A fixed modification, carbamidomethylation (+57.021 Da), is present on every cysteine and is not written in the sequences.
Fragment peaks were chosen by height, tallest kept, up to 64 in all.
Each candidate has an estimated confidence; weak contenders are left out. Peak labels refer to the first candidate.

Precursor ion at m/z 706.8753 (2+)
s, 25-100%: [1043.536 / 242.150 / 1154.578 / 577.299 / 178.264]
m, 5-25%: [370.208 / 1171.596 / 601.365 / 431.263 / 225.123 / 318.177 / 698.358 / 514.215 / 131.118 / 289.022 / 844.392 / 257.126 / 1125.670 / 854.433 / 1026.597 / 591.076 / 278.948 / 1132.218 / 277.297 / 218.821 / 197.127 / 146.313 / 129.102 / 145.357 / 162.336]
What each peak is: 318.177: y3 +NGK, 431.263: y4 +L, 601.365: y6 +AV, 1043.536: y10, 1171.596: y11 +Q, 242.150: b2 +LQ, 370.208: b3 +Q, 129.102: y1-H2O, 1154.578: y11-NH3, 577.299: y11-H2O^2+, 225.123: b2-NH3, 698.358: precursor-NH3^2+, 257.126: internal QQ, 514.215: internal PDTEA
Peptide: LQQPDTEAVLNGK - highly likely, 90%
Mods: none; Molecular formula: C60H101N17O22; Explained intensity: 69%; Bond coverage: 5 of 12; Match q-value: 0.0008

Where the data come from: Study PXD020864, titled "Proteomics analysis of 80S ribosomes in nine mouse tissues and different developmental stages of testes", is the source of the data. The sample comes from Mus musculus. 80S monosomes isolated; proteins extracted in urea buffer, trypsin digested, desalted on tC18 Sep-Pak; nanoLC (Easy-nLC 1200, PepMap C18 trap and 25 cm analytical column) coupled to Orbitrap Fusion Lumos. Sample conditions: material: testis; time: adult; extract: 80S ribosome (monosome) proteins. For digestion, trypsin was used. Note that the data were acquired on Orbitrap Fusion Lumos with HCD fragmentation.